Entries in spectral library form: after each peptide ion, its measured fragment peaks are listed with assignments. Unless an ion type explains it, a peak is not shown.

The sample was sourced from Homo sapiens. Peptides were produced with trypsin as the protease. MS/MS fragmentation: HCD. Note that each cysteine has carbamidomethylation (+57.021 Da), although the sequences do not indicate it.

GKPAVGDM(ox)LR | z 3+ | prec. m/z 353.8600
* 158.0948, 6 [y1-NH3]
* 169.0995, 69 [b2-NH3]
* 175.1215, 33 [y1]
* 186.1266, 46 [b2]
* 268.1691, 21 [int. PAV]
* 288.2070, 40 [y2]
* 297.1956, 5 [int. KPA]
* 320.0942, 6 [int. GDM(ox)]
* 325.1918, 33 [int. PAVG]
* 337.1917, 56 [b4-NH3]
* 371.2453, 43 [y3-CH4SO]
* 435.2472, 32 [y3]
* 440.2206, 14 [int. PAVGD]
* 453.2878, 4 [b5]
* 486.2752, 30 [y4-CH4SO]
* 510.3100, 5 [b6]
* 543.2966, 98 [y5-CH4SO]
* 550.2750, 22 [y4]
* 607.2953, 100 [y5]
* 642.3690, 16 [y6-CH4SO]
* 706.3691, 14 [y6]
P(correct): 0.90

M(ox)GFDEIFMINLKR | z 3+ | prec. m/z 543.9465
* 120.0818, 47 [immonium F]
* 141.0668, 14 [b2-CH4SO]
* 175.1202, 8 [y1]
* 205.0655, 14 [b2]
* 245.0785, 10 [int. DE]
* 322.2187, 10 [y5^2]
* 352.1347, 11 [b3]
* 387.7391, 11 [y6^2]
* 461.2738, 34 [y7^2]
* 517.8165, 17 [y8^2]
* 522.6134, 100 [parent-CH4SO^3]
* 530.3448, 32 [y4]
* 538.2713, 14 [parent-NH3^3]
* 538.6057, 15 [parent-NH3^3 iso1]
* 582.3380, 15 [y9^2]
* 639.8517, 33 [y10^2]
* 643.4298, 27 [y5]
* 645.2919, 9 [b6-CH4SO]
* 709.2902, 7 [b6]
* 713.3868, 16 [y11^2]
* 741.8975, 20 [y12^2]
* 742.3987, 22 [y12^2 iso1]
* 774.4714, 21 [y6]
* 792.3603, 8 [b7-CH4SO]
* 921.5435, 19 [y7]
P(correct): 0.99

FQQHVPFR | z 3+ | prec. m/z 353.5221
* 110.0717, 38 [immonium H]
* 120.0811, 100 [immonium F]
* 175.1191, 28 [y1]
* 209.1398, 6 [int. HV-CO]
* 237.1345, 9 [int. HV]
* 276.1338, 7 [b2]
* 322.1874, 8 [y2]
* 402.2127, 7 [y3-NH3]
* 419.2403, 77 [y3]
* 513.2572, 7 [a4]
* 518.3090, 14 [y4]
* 541.2529, 9 [b4]
* 655.3670, 8 [y5]
P(correct): 0.99